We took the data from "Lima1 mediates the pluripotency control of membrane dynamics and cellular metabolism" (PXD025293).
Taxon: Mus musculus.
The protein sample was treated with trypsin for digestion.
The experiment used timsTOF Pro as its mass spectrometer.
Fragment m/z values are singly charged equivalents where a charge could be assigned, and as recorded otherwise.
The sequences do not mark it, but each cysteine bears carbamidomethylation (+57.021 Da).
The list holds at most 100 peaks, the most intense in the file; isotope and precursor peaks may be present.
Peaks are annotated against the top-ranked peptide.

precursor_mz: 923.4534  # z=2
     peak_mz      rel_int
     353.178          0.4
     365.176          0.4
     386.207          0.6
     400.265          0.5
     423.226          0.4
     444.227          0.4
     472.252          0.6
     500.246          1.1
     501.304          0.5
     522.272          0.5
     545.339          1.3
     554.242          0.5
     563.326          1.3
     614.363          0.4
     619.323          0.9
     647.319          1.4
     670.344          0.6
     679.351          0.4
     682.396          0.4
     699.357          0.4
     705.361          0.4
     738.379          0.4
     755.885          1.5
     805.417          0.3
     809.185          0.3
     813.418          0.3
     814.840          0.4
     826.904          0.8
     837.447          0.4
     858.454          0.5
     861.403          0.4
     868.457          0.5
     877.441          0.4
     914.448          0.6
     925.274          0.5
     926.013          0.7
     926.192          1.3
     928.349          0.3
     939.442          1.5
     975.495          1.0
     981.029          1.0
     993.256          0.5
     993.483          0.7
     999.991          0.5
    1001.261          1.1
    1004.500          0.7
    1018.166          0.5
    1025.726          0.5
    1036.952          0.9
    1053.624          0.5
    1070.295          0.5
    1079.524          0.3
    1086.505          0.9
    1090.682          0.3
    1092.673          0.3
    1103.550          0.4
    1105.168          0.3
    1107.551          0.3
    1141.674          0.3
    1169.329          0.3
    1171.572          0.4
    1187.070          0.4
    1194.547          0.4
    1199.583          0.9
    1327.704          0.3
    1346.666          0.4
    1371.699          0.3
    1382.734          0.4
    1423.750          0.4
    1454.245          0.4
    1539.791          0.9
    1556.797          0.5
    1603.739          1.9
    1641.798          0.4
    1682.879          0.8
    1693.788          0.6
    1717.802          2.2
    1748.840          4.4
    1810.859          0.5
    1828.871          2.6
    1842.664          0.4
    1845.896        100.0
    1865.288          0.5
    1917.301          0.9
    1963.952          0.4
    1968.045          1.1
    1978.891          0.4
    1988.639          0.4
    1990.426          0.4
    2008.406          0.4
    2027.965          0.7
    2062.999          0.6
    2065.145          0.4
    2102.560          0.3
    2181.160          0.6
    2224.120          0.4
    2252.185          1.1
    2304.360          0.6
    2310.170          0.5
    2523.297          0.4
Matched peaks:
precursor 1845.896
y14 1748.840
y7 939.442
b6 647.319
y4 563.326
b5 500.246
y9 1199.583
y8 1086.505
a6 619.323
a5 472.252
precursor-H2O++ 914.448
y3 400.265
b4 353.178
y10 1346.666
First choice: PPSAFFLFCSEYRPK
Conf.: highly likely, 90%
Molecular formula: C88H124N20O22S | Calculated mass: 1844.8920 Da | Mass error: +0.1 ppm | Matched intensity: 69% | Backbone bonds with an ion: 8 of 14 | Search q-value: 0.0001 | From protein: High mobility group protein B1 (Hmgb1, P63158) | Location: 98-112